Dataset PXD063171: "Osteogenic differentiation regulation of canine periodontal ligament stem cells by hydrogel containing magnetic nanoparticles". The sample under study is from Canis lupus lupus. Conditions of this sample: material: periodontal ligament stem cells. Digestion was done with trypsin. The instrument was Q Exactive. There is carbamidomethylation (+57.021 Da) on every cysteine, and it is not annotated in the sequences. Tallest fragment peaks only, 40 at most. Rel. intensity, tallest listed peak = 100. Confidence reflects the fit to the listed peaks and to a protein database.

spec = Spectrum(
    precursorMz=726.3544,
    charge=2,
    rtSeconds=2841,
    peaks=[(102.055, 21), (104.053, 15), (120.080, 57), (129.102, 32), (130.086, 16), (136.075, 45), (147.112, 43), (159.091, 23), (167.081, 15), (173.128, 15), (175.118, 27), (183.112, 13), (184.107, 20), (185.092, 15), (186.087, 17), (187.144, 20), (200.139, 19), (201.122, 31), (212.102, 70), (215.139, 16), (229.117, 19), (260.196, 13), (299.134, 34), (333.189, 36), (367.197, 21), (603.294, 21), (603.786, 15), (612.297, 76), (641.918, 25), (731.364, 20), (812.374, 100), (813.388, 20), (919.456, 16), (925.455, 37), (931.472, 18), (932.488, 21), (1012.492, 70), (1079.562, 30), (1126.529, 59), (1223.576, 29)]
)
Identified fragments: 147.11 (y1+); 333.19 (y2+); 812.37 (y6+); 925.46 (y7+); 1012.49 (y8+); 1126.53 (y9+); 1223.58 (y10+); 612.30 (y10++); 229.12 (b2+); 129.10 (y1-H2O+); 130.09 (y1-NH3+); 603.29 (y10-H2O++); 603.79 (y10-NH3++); 201.12 (a2+); 184.11 (internal PN-CO); 212.10 (internal PN); 299.13 (internal PNS); 104.05 (Imm-M); 120.08 (Imm-F); 159.09 (Imm-W)
Top hit: IDPNSLSFNMWK
Conf.: near certain
Modifications: none
Elemental formula: C66H98N16O19S
Calculated monoisotopic mass: 1450.6915 Da
Intensity explained: 66%
Protein: Scavenger receptor class B member 1 (SCARB1, A0A8C0PZS6)
Position in protein: 280-291
Organism: Canis lupus
Residues whose order the peaks leave open: I1-D2, S7-M10